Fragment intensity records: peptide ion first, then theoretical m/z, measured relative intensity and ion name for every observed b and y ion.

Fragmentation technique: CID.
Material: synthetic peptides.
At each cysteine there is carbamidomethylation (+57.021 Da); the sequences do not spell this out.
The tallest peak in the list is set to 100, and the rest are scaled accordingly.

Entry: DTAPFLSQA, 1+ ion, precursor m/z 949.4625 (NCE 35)
- 418.230  2 [y4]
- 532.240  2 [b5]
- 645.324  22 [b6]
- 662.351  61 [y6]
- 732.356  17 [b7]
- 733.388  11 [y7]
- 834.436  11 [y8]
- 860.415  100 [b8]

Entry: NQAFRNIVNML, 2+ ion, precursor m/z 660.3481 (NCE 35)
- 243.109  3 [b2]
- 263.142  7 [y2]
- 314.146  3 [b3]
- 377.185  12 [y3]
- 422.725  3 [b7^2]
- 430.245  1 [y7^2]
- 461.214  2 [b4]
- 472.259  5 [b8^2]
- 476.254  7 [y4]
- 503.779  2 [y8^2]
- 529.281  30 [b9^2]
- 539.297  3 [y9^2]
- 589.338  3 [y5]
- 594.801  100 [b10^2]
- 603.327  4 [y10^2]
- 617.315  7 [b5]
- 703.381  3 [y6]
- 731.358  3 [b6]
- 844.442  24 [b7]
- 859.482  4 [y7]
- 943.511  51 [b8]
- 1006.550  6 [y8]
- 1057.554  18 [b9]
- 1077.587  8 [y9]

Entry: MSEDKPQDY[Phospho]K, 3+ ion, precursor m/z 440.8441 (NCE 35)
- 219.080  4 [b2]
- 390.142  9 [y2]
- 429.691  2 [y6^2]
- 466.195  3 [b8^2]
- 487.205  6 [y7^2]
- 551.726  11 [y8^2]
- 595.242  100 [y9^2]
- 730.281  1 [y5]

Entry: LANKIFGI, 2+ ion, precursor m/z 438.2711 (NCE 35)
- 132.102  3 [y1]
- 185.128  32 [b2]
- 189.123  15 [y2]
- 299.171  4 [b3]
- 336.192  20 [y3]
- 344.213  2 [b6^2]
- 346.211  3 [y6^2]
- 372.724  4 [b7^2]
- 381.729  4 [y7^2]
- 427.266  11 [b4]
- 449.276  2 [y4]
- 540.350  22 [b5]
- 577.371  8 [y5]
- 687.419  28 [b6]
- 691.414  100 [y6]
- 744.440  16 [b7]
- 762.451  23 [y7]

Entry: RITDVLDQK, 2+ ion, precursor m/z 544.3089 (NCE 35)
- 243.637  1 [b4^2]
- 275.171  22 [y2]
- 390.198  5 [y3]
- 486.267  35 [b4]
- 503.282  3 [y4]
- 585.336  13 [b5]
- 602.351  22 [y5]
- 698.420  19 [b6]
- 813.446  100 [b7]
- 931.509  1 [y8]
- 941.505  13 [b8]

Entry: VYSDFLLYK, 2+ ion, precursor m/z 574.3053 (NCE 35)
- 310.176  75 [y2]
- 350.171  25 [b3]
- 423.260  50 [y3]
- 465.198  17 [b4]
- 536.344  25 [y4]
- 612.266  8 [b5]
- 683.413  50 [y5]
- 725.350  25 [b6]
- 798.440  100 [y6]
- 838.435  42 [b7]
- 1001.498  17 [b8]

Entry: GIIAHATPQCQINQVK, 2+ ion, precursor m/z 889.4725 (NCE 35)
- 284.197  2 [b3]
- 374.240  1 [y3]
- 488.283  9 [y4]
- 492.293  15 [b5]
- 563.330  25 [b6]
- 589.293  2 [b11^2]
- 601.367  2 [y5]
- 608.311  1 [y10^2]
- 643.830  1 [y11^2]
- 645.835  1 [b12^2]
- 664.378  43 [b7]
- 712.359  22 [y12^2]
- 729.425  3 [y6]
- 747.878  12 [y13^2]
- 766.886  10 [b14^2]
- 804.420  6 [y14^2]
- 816.420  12 [b15^2]
- 1017.515  2 [y8]
- 1049.520  4 [b10]
- 1114.567  100 [y9]
- 1177.578  4 [b11]
- 1215.615  57 [y10]
- 1286.652  41 [y11]
- 1290.662  16 [b12]
- 1404.705  5 [b13]
- 1423.711  13 [y12]
- 1494.748  3 [y13]
- 1532.764  6 [b14]
- 1631.832  3 [b15]

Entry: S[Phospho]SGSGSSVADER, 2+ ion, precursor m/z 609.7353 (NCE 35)
- 175.119  1 [y1]
- 255.038  6 [b2]
- 304.162  53 [y2]
- 312.059  5 [b3]
- 382.183  4 [y7^2]
- 399.091  18 [b4]
- 410.693  2 [y8^2]
- 419.188  35 [y3]
- 454.209  12 [y9^2]
- 456.113  5 [b5]
- 482.720  21 [y10^2]
- 490.226  100 [y4]
- 526.236  7 [y11^2]
- 543.145  94 [b6]
- 589.294  27 [y5]
- 630.177  3 [b7]
- 676.326  46 [y6]
- 729.245  9 [b8]
- 763.358  37 [y7]
- 800.282  7 [b9]
- 820.380  54 [y8]
- 907.412  27 [y9]
- 915.309  16 [b10]
- 964.433  11 [y10]
- 1044.352  3 [b11]

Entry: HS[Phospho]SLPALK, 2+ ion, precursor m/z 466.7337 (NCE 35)
- 147.113  14 [y1]
- 260.197  15 [y2]
- 301.620  2 [b5^2]
- 305.065  15 [b2]
- 331.234  5 [y3]
- 337.139  3 [b6^2]
- 392.097  2 [b3]
- 393.681  3 [b7^2]
- 398.204  7 [y7^2]
- 428.287  100 [y4]
- 505.181  46 [b4]
- 541.371  5 [y5]
- 602.233  1 [b5]
- 628.403  25 [y6]
- 673.271  26 [b6]
- 786.355  33 [b7]
- 795.401  26 [y7]

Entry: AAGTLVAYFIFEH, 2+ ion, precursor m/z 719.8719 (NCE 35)
- 301.151  2 [b4]
- 414.235  14 [b5]
- 432.188  35 [y3]
- 513.303  21 [b6]
- 545.272  21 [y4]
- 569.800  5 [y9^2]
- 584.340  100 [b7]
- 648.835  9 [y11^2]
- 684.353  9 [y12^2]
- 692.340  67 [y5]
- 747.404  9 [b8]
- 855.404  100 [y6]
- 894.472  12 [b9]
- 926.441  84 [y7]
- 1007.556  30 [b10]
- 1025.509  67 [y8]
- 1138.593  16 [y9]
- 1154.625  5 [b11]
- 1283.667  2 [b12]
- 1296.662  2 [y11]

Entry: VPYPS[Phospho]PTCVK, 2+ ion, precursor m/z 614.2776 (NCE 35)
- 197.128  5 [b2]
- 246.181  1 [y2]
- 360.192  17 [b3]
- 406.212  2 [y3]
- 434.685  6 [y7^2]
- 457.245  2 [b4]
- 507.260  2 [y4]
- 516.217  24 [y8^2]
- 564.743  100 [y9^2]
- 604.312  21 [y5]
- 624.243  2 [b5]
- 771.311  10 [y6]
- 868.363  25 [y7]
- 1031.427  5 [y8]
- 1081.442  3 [b9]

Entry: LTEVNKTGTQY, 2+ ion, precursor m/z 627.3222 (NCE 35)
- 182.081  2 [y1]
- 215.139  14 [b2]
- 310.140  14 [y2]
- 343.198  1 [b6^2]
- 344.182  20 [b3]
- 393.721  1 [b7^2]
- 411.187  10 [y3]
- 443.250  29 [b4]
- 455.735  1 [y8^2]
- 468.209  8 [y4]
- 472.756  7 [b9^2]
- 520.256  22 [y9^2]
- 536.785  57 [b10^2]
- 557.293  19 [b5]
- 569.257  51 [y5]
- 570.780  18 [y10^2]
- 685.388  27 [b6]
- 697.352  27 [y6]
- 786.436  23 [b7]
- 811.394  100 [y7]
- 843.457  10 [b8]
- 910.463  58 [y8]
- 944.505  29 [b9]
- 1039.505  63 [y9]
- 1072.563  9 [b10]
- 1140.553  2 [y10]

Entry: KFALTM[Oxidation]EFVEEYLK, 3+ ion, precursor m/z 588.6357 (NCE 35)
- 260.197  4 [y2]
- 276.171  2 [b2]
- 276.655  3 [y4^2]
- 341.176  4 [y5^2]
- 347.208  4 [b3]
- 354.691  4 [b6^2]
- 390.711  18 [y6^2]
- 419.212  18 [b7^2]
- 423.260  8 [y3]
- 460.292  26 [b4]
- 464.245  23 [y7^2]
- 492.747  41 [b8^2]
- 528.766  13 [y8^2]
- 542.281  45 [b9^2]
- 552.303  20 [y4]
- 561.340  16 [b5]
- 602.284  7 [y9^2]
- 606.802  5 [b10^2]
- 652.808  19 [y10^2]
- 671.323  10 [b11^2]
- 681.345  100 [y5]
- 708.375  8 [b6]
- 709.350  9 [y11^2]
- 744.868  7 [y12^2]
- 752.855  23 [b12^2]
- 780.414  96 [y6]
- 809.397  41 [b13^2]
- 818.402  6 [y13^2]
- 837.417  27 [b7]
- 927.482  20 [y7]
- 984.486  15 [b8]
- 1056.525  12 [y8]
- 1083.554  3 [b9]